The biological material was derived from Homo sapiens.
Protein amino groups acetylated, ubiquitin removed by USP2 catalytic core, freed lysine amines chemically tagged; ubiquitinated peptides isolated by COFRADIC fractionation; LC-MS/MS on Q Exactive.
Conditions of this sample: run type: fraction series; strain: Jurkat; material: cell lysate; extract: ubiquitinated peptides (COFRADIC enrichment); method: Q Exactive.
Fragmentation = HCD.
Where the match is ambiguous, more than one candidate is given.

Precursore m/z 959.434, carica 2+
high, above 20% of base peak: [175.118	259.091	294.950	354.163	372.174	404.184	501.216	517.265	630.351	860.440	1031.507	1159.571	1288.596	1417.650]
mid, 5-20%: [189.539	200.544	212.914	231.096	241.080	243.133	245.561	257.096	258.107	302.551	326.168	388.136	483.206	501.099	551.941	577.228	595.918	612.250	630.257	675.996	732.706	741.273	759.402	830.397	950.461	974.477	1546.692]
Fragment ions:
ion	m/z
y1	175.12
a2	231.10
b2-H2O	241.08
int(EL)	243.13
int(EQ)	258.11
b2	259.09
b3-H2O	354.16
b3	372.17
int(EEE)	388.14
y3	404.18
b4-H2O	483.21
b4	501.22
y4	517.27
b5-H2O	612.25
b5	630.26
y5	630.35
y6	759.40
y14++	830.40
y7	860.44
y8	974.48
y9	1031.51
y10	1159.57
y11	1288.60
y12	1417.65
y13	1546.69
Shortlist:
1. EELEEEQGNTELINDR - 99%
Mods: none
Calculated mass: 1916.8599 Da
Intensity explained: 84%
Backbone bonds with an ion: 13 of 15
Protein match: Myosin-9 (MYH9, P35579)
Residues: 1736-1751
Species: Homo sapiens
Precursor neutral mass: 1916.853 Da